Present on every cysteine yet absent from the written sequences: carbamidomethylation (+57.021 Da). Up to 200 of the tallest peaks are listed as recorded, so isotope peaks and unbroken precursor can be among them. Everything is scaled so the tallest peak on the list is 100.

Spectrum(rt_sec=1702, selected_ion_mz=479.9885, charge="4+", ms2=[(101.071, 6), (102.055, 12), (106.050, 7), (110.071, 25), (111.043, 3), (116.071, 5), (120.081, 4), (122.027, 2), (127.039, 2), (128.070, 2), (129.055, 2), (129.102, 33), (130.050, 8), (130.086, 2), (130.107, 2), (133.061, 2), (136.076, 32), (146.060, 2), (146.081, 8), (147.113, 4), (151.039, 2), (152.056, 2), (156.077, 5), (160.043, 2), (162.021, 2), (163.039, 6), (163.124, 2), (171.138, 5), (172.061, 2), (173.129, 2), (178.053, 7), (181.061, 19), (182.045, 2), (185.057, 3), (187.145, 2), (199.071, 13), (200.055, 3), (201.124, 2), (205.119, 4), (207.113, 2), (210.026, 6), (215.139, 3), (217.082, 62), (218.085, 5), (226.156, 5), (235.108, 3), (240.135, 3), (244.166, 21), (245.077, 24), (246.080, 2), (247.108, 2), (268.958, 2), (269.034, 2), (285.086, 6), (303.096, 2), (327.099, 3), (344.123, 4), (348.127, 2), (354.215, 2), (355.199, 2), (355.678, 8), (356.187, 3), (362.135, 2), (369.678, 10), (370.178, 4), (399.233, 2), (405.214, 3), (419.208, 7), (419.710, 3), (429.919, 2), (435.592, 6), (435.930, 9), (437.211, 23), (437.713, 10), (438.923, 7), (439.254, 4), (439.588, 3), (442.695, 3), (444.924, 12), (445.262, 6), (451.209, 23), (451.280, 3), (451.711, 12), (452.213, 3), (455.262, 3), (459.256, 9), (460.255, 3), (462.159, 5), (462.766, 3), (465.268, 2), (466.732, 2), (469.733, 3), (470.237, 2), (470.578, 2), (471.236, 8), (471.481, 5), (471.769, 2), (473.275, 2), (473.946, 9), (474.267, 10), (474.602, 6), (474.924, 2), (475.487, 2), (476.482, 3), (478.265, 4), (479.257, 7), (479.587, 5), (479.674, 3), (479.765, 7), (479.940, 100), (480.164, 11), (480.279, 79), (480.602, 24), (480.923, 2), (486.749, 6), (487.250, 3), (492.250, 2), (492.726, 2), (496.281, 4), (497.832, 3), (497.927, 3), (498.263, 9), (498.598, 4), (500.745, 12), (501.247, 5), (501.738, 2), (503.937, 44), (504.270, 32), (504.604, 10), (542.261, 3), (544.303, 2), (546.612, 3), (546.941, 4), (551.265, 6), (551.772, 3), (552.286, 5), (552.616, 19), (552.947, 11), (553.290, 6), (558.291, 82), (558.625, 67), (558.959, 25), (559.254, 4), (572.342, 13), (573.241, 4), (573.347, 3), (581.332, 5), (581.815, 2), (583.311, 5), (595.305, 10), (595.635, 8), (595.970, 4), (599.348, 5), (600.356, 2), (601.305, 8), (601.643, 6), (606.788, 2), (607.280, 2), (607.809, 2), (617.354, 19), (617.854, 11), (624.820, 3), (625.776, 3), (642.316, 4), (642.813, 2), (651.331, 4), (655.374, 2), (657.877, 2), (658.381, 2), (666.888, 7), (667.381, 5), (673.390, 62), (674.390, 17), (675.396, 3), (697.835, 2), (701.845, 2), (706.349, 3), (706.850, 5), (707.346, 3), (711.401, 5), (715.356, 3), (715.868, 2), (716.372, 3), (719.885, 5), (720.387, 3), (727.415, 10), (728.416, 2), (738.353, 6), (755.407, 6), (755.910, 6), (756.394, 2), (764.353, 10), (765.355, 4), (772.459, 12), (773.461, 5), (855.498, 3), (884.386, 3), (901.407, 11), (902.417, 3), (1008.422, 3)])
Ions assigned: y1 147.113 | y2 244.166 | y4 459.256 | y5 572.342 | y6 673.390 | y7 772.459 | y8 2+ 455.262 | y12 2+ 719.885 | y13 2+ 755.407 | y13 3+ 503.937 | y14 3+ 558.291 | y15 3+ 601.305 | b2 245.077 | b8 1008.422 | b9 2+ 573.241 | y1-H2O 129.102 | y1-NH3 130.086 | y2-H2O 226.156 | y3-H2O 354.215 | y3-NH3 355.199 | y6-H2O 655.374 | b13-H2O 2+ 764.353 | a2 217.082 | parent-H2O 4+ 475.487 | int VT-CO 173.129 | int TL-CO 187.145 | int VT 201.124 | int YA-CO 207.113 | int TL 215.139 | int YA 235.108 | Imm-Q 101.071 | Imm-E 102.055 | Imm-H 110.071 | Imm-Y 136.076 | y1-H2O M+1 130.107 | a2 M+1 218.085 | b2 M+1 246.080 | y4 M+1 460.255 | y13 3+ M+1 504.270 | y13 3+ M+2 504.604 | y14 3+ M+1 558.625 | y14 3+ M+2 558.959 | y5 M+1 573.347 | y15 3+ M+1 601.643 | y6 M+1 674.390 | y6 M+2 675.396 | y12 2+ M+1 720.387 | y13 2+ M+1 755.910 | y7 M+1 773.461
Proposed sequence: DEYACRVNHVTLSQPK 99%
PTMs: only the fixed ones; Monoisotopic mass: 1915.9210 Da; Mass error: +2.0 ppm; Share of listed intensity explained: 43%; Cleavages seen: 11 of 15; Protein's organism: Homo sapiens

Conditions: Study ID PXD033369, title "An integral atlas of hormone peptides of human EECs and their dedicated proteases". The material is from Homo sapiens. Recorded for this sample: genotype: CPE knockout. Digestion: none; peptides measured without protease treatment. The peptides were measured on Orbitrap Exploris 480.